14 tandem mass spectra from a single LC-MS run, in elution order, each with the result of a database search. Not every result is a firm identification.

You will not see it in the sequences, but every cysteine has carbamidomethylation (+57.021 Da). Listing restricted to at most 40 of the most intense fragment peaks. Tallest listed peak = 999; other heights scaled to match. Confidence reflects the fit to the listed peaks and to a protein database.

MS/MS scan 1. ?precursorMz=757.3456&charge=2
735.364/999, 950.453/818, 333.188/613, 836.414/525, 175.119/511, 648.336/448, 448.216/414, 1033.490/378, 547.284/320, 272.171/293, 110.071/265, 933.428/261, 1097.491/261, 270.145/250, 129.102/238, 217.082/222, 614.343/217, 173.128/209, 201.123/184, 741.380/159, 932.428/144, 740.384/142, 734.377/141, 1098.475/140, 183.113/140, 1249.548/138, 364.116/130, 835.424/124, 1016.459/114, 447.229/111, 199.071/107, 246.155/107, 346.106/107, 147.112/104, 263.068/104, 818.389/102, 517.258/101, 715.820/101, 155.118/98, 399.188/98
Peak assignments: a_2 = 173.128, y_1 = 175.119, b_2-H2O = 183.113, int. SE-H2O = 199.071, b_2 = 201.123, int. SE = 217.082, y_2 = 246.155, b_3-H2O = 270.145, y_3 = 333.188, int. SEM[Oxidation]-H2O = 346.106, int. SEM[Oxidation] = 364.116, b_4-H2O = 399.188, y_4 = 448.216, y_5 = 547.284, y_6 = 648.336, y_7 = 735.364, y_8 = 836.414, y_9-NH3 = 933.428, y_9 = 950.453, y_10-CH4SO = 1033.490, y_10 = 1097.491
Putative peptide: LSSEM[Oxidation]NTSTVN[Deamidated]SAR, 0.99
PTMs: oxidation on M5 and deamidation on N11
Backbone bonds with an ion: 11 of 13
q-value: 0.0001
Organism: Homo sapiens
Precursor neutral mass: 1512.677 Da

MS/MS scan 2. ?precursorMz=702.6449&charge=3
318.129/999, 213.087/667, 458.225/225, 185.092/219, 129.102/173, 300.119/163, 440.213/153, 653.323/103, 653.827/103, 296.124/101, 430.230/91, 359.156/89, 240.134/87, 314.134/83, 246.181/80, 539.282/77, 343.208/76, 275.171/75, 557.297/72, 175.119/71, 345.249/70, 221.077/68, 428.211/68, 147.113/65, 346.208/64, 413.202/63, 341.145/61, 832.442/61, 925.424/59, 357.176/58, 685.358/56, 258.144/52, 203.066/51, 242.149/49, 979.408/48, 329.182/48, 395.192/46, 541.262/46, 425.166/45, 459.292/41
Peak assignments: y_2-H2O = 203.066, y_2 = 221.077, b_2-H2O = 240.134, b_2 = 258.144, int. PDT-H2O = 296.124, y_3-H2O = 300.119, int. PDT = 314.134, y_3 = 318.129, int. PDTV = 413.202, int. PDPD = 425.166, int. KDSV = 430.230, b_5-H2O = 541.262, b_9 = 979.408
Putative peptide: EKDSVM[Oxidation]SAN[Deamidated]GKPDPDTVPDS, 0.55
Precursor neutral mass: 2104.913 Da

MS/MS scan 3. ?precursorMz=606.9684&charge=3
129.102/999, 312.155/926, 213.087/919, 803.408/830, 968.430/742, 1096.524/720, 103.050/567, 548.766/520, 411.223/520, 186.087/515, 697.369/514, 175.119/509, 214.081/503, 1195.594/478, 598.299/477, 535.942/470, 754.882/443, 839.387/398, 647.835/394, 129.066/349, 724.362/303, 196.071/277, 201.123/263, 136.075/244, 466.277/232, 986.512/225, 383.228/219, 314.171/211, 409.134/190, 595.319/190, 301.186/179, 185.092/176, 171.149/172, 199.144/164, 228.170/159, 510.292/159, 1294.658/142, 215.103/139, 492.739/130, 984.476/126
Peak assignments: imm(Y) = 136.075, int. VV-CO = 171.149, y_1 = 175.119, int. PD-CO = 185.092, a_2 = 186.087, b_2-H2O = 196.071, int. VV = 199.144, int. PD = 213.087, b_2 = 214.081, int. DV = 215.103, int. VK = 228.170, int. PDV = 312.155, int. DVV = 314.171, b_4-NH3 = 409.134, int. PDVV = 411.223, y_3 = 466.277, int. PDVVV = 510.292, y_13+++ = 535.942, y_8++ = 548.766, y_4 = 595.319, y_9++ = 598.299, y_10++ = 647.835, y_11++ = 697.369, y_5 = 724.362, y_12++ = 754.882, y_13++ = 803.408, y_6 = 839.387, y_7 = 968.430, y_8 = 1096.524, y_9 = 1195.594, y_10 = 1294.658
Putative peptide: [Formyl]-GQPDVVVKEDEEYKR, 0.25
Precursor neutral mass: 1817.883 Da

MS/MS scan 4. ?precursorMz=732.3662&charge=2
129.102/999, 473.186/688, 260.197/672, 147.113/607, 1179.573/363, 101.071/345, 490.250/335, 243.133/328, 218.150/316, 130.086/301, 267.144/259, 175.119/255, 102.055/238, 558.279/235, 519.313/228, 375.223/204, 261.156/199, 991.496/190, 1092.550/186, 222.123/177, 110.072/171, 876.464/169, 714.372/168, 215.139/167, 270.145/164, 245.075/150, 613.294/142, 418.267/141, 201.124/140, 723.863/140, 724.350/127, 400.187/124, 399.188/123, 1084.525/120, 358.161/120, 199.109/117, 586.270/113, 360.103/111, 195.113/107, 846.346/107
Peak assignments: imm(Q) = 101.071, imm(E) = 102.055, a_1 = 129.102, y_1-NH3 = 130.086, y_1 = 147.113, y_2-NH3 = 201.124, y_2 = 218.150, int. DE = 245.075, b_2-H2O = 267.144, int. EEV = 358.161, y_4 = 418.267, int. DEEV = 473.186, y_5 = 519.313, b_7 = 846.346, y_8 = 876.464, y_9 = 991.496, y_10 = 1092.550, y_11 = 1179.573
Putative peptide: [Formyl]-KQSTDEEVTSLAK, 0.75
Precursor neutral mass: 1462.718 Da

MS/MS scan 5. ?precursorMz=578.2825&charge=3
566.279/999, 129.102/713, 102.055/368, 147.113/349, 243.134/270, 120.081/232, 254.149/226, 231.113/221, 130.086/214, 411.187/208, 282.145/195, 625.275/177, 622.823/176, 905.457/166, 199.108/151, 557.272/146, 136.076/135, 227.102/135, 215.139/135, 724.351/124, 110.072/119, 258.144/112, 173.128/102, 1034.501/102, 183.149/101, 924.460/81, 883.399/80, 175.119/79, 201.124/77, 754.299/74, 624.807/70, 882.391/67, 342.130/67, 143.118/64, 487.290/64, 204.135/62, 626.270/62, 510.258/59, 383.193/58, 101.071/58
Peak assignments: a_1 = 102.055, y_1-H2O = 129.102, y_1-NH3 = 130.086, y_1 = 147.113, int. PED = 342.130, y_9-H2O++ = 557.272, y_9++ = 566.279, y_10++ = 622.823, y_7 = 905.457, y_8 = 1034.501
Putative peptide: EDLELPEDEEEKKK selected as M+2, 0.90
PTMs: none
Backbone bonds with an ion: 5 of 13
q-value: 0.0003
Organism: Homo sapiens
Precursor neutral mass: 1731.826 Da (M+2 peak)

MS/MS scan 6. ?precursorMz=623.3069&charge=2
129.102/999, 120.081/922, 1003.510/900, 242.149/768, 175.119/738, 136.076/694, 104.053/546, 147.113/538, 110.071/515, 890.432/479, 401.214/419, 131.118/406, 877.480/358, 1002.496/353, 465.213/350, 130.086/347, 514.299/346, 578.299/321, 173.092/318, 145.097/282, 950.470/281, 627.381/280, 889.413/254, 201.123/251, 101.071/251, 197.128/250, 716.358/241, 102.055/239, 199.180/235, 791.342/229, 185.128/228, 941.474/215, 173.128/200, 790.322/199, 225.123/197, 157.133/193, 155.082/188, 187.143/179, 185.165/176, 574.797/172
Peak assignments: imm(M) = 104.053, y_1-H2O = 129.102, y_1-NH3 = 130.086, imm(Y) = 136.076, a_2 = 145.097, y_1 = 147.113, b_2-H2O = 155.082, b_2 = 173.092, y_5-CH4SO = 401.214, y_5 = 465.213, y_6-CH4SO = 514.299, y_6 = 578.299, y_7-CH4SO = 627.381, y_9-CH4SO = 877.480, y_9 = 941.474
Putative peptide: ATMSYLLGGGM[Oxidation]K selected as M+1, 0.90
PTMs: oxidation on M11
Backbone bonds with an ion: 5 of 11
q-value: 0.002
Organism: Homo sapiens
Precursor neutral mass: 1244.599 Da (M+1 peak)

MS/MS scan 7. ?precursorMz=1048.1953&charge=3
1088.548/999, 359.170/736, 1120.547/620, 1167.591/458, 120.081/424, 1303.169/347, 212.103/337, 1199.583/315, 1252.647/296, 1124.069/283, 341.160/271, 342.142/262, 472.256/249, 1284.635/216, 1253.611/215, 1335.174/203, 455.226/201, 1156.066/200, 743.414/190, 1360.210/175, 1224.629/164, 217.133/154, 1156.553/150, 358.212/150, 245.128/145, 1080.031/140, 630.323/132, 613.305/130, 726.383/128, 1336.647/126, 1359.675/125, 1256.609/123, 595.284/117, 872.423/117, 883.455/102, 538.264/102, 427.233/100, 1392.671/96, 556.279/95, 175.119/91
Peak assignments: imm(F) = 120.081, y_1 = 175.119, b_2 = 212.103, int. PF-CO = 217.133, int. PF = 245.128, b_3-H2O = 341.160, b_3-NH3 = 342.142, int. PFL = 358.212, b_3 = 359.170, b_4-NH3 = 455.226, b_4 = 472.256, b_5-NH3 = 556.279, b_6 = 630.323, b_7-NH3 = 726.383, b_7 = 743.414, y_21-CH4SO++ = 1088.548, y_21++ = 1120.547, y_22-CH4SO++ = 1124.069, y_22++ = 1156.066, y_23++ = 1199.583, y_25++ = 1284.635
Putative peptide: NPFLTGLSAPSPTNPFGAGEPGRPTLNQM[Oxidation]R selected as M+2, 0.90
PTMs: oxidation on M29
Backbone bonds with an ion: 9 of 29
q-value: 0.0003
Organism: Homo sapiens
Precursor neutral mass: 3141.564 Da (M+2 peak)

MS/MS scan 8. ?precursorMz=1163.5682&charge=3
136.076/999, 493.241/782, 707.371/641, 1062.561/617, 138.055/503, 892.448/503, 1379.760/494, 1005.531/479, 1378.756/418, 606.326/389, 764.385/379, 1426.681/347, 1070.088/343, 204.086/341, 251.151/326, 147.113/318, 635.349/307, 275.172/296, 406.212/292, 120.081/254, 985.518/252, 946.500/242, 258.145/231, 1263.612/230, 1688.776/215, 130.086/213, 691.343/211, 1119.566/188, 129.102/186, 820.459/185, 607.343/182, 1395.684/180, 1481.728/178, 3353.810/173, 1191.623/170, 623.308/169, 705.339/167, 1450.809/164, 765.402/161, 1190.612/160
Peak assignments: imm(F) = 120.081, y_1-H2O = 129.102, y_1-NH3 = 130.086, imm(Y) = 136.076, y_1 = 147.113, b_2 = 251.151, y_2-NH3 = 258.145, y_2 = 275.172, y_3 = 406.212, y_4 = 493.241, y_5 = 606.326, b_12-H2O++ = 623.308, b_6 = 635.349, b_13-NH3++ = 705.339, y_6 = 707.371, b_7 = 764.385, y_7 = 820.459, b_8 = 892.448, b_9 = 1005.531, y_10 = 1062.561, b_10 = 1119.566, y_11 = 1190.612, y_11 13C = 1191.623, b_12 = 1263.612, b_13 = 1426.681, y_14 = 1481.728
Putative peptide: HLAEALEQLNSGYYVSGSSSGFQGGQITLSMQK selected as M+1, 0.99
PTMs: none
Backbone bonds with an ion: 18 of 32
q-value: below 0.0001
Organism: Homo sapiens
Precursor neutral mass: 3487.683 Da (M+1 peak)

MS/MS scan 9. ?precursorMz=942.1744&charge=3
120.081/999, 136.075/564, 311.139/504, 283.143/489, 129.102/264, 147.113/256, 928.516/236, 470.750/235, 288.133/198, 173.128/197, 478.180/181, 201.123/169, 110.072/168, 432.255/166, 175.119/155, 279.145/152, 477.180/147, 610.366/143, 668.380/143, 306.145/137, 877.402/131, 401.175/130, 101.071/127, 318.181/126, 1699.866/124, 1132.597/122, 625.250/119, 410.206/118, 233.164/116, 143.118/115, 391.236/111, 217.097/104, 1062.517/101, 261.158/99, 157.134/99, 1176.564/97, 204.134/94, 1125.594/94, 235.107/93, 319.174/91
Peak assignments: imm(Q) = 101.071, imm(H) = 110.072, imm(F) = 120.081, y_1-H2O = 129.102, y_1 = 147.113, y_3++ = 204.134, b_2-H2O = 217.097, b_2 = 235.107, b_3-H2O = 288.133, b_3 = 306.145, int. LGF = 318.181, y_8 = 928.516, b_11 = 1125.594, y_10 = 1132.597
Putative peptide: FSAIASQLVHAPPMQLGFPSLHSFIK selected as M+1, 0.80; or FSAIASQLVHAPPMQ[Deamidated]LGFPSLHSFIK, 0.05
Organism: Homo sapiens
Precursor neutral mass: 2823.501 Da (M+1 peak)

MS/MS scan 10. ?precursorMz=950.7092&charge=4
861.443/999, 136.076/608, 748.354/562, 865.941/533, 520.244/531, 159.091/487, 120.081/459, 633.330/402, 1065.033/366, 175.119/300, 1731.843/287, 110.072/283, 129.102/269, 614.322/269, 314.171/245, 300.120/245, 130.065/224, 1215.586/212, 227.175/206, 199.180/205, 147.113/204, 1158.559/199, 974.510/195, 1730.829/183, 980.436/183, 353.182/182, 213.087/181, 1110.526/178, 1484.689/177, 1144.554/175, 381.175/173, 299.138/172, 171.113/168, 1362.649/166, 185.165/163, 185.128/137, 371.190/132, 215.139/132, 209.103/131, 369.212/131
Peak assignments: imm(H) = 110.072, imm(F) = 120.081, imm(W) = 159.091, y_1 = 175.119, b_2 = 209.103, int. PDS = 300.120, int. PSAL = 369.212, int. SVPS = 371.190, y_16++ = 865.941, y_20++ = 1065.033, b_10 = 1110.526, y_10 = 1144.554, y_11 = 1215.586, y_12 = 1362.649, b_14 = 1484.689
Putative peptide: AHETWGDSILGM[Oxidation]GLWPDSVPSALFATEDSHLSTVR selected as M+1, 0.90
PTMs: oxidation on M12
Backbone bonds with an ion: 9 of 34
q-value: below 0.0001
Organism: Homo sapiens
Precursor neutral mass: 3798.808 Da (M+1 peak)

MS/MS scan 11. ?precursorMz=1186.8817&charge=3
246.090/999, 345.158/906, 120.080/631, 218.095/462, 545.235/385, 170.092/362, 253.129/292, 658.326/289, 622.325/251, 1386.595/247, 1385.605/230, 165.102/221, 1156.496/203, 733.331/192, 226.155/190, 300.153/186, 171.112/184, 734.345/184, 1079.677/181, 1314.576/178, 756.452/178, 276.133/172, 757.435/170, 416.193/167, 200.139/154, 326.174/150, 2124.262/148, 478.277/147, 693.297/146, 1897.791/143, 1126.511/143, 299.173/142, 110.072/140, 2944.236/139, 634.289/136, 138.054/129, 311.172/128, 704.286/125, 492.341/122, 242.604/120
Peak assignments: imm(H) = 110.072, imm(F) = 120.080, int. VA = 171.112, a_2 = 218.095, int. PK = 226.155, b_2 = 246.090, y_2 = 253.129, int. VAE = 300.153, b_3 = 345.158, b_4 = 416.193, y_4 = 478.277, b_5 = 545.235, y_6 = 622.325, b_6 = 658.326, y_13++ = 693.297, y_21++ = 1126.511, y_11 = 1156.496, y_13 = 1385.605
Putative peptide: NMVAELSSVFLDSLYSTDTVTQGSQM[Oxidation]N[Deamidated]GSPKPH selected as M+1, 0.90
PTMs: oxidation on M26 and deamidation on N27
Backbone bonds with an ion: 11 of 32
Organism: Homo sapiens
Precursor neutral mass: 3557.623 Da (M+1 peak)

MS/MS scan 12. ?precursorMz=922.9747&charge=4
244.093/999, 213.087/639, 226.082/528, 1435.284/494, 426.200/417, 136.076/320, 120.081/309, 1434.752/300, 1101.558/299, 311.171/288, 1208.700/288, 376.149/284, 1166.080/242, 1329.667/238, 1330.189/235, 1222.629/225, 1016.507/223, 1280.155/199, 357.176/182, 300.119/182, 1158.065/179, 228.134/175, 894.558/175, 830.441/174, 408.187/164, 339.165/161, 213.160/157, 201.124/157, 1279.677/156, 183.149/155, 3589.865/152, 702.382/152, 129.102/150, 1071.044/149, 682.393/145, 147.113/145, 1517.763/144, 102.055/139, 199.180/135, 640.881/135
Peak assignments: a_1 = 102.055, imm(F) = 120.081, y_1-H2O = 129.102, imm(Y) = 136.076, y_1 = 147.113, int. IS = 201.124, int. PD = 213.087, b_2-H2O = 226.082, int. NI = 228.134, b_2 = 244.093, b_3-H2O = 339.165, b_3 = 357.176, int. PDY = 376.149, b_4-H2O = 426.200, y_6 = 702.382, y_7 = 830.441, y_17++ = 1016.507, y_19++ = 1101.558, y_20++ = 1166.080, y_21++ = 1222.629, y_23++ = 1329.667, y_25++ = 1434.752
Putative peptide: ENISPDYPLTLLEGLTTISHFCLLEQANQNKK selected as M+2, 0.90
PTMs: only the fixed ones
Backbone bonds with an ion: 11 of 31
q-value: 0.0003
Organism: Homo sapiens
Precursor neutral mass: 3687.870 Da (M+2 peak)

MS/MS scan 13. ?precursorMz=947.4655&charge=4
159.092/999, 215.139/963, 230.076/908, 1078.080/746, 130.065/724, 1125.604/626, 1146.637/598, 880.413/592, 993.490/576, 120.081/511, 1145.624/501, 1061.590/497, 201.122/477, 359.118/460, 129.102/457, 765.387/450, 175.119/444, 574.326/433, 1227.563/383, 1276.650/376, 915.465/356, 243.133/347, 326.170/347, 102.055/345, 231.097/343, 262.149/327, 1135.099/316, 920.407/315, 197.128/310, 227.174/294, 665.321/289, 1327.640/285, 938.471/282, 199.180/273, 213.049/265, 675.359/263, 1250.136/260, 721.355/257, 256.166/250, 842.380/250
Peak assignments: imm(E) = 102.055, imm(F) = 120.081, y_1-H2O = 129.102, imm(W) = 159.092, b_2-NH3 = 213.049, b_2 = 230.076, b_3 = 359.118, y_6 = 665.321, y_8 = 915.465, y_10 = 1125.604
Putative peptide: DNENDNQTGLWTELGNIENNFLKPLHIGLNM[Oxidation]SK selected as M+2, 0.25; or DNENDNQTGLWTELGN[Deamidated]IENNFLKPLHIGLNM[Oxidation]SK selected as M+1, 0.10; or DNENDNQTGLWTELGNIENN[Deamidated]FLKPLHIGLNM[Oxidation]SK selected as M+1, 0.10; or DNENDNQTGLWTELGNIEN[Deamidated]NFLKPLHIGLNM[Oxidation]SK selected as M+1, 0.10
Precursor neutral mass: 3785.833 Da (M+2 peak)

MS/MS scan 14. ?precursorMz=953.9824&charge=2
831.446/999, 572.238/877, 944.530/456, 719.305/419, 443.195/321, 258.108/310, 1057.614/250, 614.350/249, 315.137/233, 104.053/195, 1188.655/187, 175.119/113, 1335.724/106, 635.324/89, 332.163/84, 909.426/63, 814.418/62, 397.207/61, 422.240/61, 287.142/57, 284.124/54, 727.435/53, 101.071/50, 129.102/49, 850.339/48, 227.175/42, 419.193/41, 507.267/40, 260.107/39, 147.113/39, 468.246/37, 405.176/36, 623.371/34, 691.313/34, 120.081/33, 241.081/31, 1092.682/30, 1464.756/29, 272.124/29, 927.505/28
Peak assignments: imm(M) = 104.053, imm(F) = 120.081, y_1 = 175.119, int. IL = 227.175, int. Q[Ammonia-loss]E = 241.081, b_3 = 332.163, b_4 = 443.195, y_4 = 507.267, b_5 = 572.238, y_6 = 635.324, a_6 = 691.313, b_6 = 719.305, y_8-NH3 = 814.418, y_8 = 831.446, b_7 = 850.339, y_9-NH3 = 927.505, y_9 = 944.530, y_10 = 1057.614, y_11 = 1188.655, y_12 = 1335.724, y_13 = 1464.756
Putative peptide: LAM[Oxidation]Q[Ammonia-loss]EFMILPVGAANFR, 0.75
Precursor neutral mass: 1905.950 Da

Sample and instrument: Sample source (organism): Homo sapiens. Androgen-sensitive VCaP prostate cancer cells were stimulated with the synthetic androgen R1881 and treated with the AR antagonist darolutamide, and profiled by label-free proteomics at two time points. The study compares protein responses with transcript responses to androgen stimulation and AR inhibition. The sample: strain: VCaP; material: prostate cancer cell line. Enzymatic digestion was performed using trypsin. The fragmentation method was HCD, and the measurements were made on Q Exactive Plus.